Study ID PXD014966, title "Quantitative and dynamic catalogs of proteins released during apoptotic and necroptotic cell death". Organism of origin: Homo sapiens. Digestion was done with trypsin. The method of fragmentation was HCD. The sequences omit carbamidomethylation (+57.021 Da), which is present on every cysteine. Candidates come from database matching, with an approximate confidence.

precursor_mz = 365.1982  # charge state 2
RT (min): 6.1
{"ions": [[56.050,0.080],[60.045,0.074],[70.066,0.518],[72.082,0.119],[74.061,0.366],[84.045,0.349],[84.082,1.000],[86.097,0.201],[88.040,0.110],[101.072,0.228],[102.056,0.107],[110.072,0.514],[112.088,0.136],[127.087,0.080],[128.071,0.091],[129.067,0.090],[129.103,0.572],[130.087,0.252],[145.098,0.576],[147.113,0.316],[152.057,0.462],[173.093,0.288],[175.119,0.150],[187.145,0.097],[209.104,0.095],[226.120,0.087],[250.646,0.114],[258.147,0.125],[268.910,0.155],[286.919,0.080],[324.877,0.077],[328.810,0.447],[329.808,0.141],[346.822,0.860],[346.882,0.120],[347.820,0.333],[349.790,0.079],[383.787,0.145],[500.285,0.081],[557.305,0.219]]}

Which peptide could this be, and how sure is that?
TAGPQQK
Probability: 90%

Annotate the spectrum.
70.066 [immonium P], 74.061 [a_1], 84.045 [immonium Q-NH3], 84.082 [immonium K-NH3], 101.072 [immonium Q], 129.103 [y_1-H2O], 130.087 [y_1-NH3], 145.098 [a_2], 147.113 [y_1], 173.093 [b_2], 226.120 [int(AGP)], 250.646 [y_4++], 258.147 [y_2-NH3], 500.285 [y_4], 557.305 [y_5]

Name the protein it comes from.
Mortality factor 4-like protein 2 (MORF4L2, Q15014), residues 43 to 49.

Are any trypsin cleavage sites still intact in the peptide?
Zero missed sites.

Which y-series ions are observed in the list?
y1, y4 and y5.

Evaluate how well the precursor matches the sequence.
That is an error of +0.2 ppm, since the calculated m/z is 365.1981.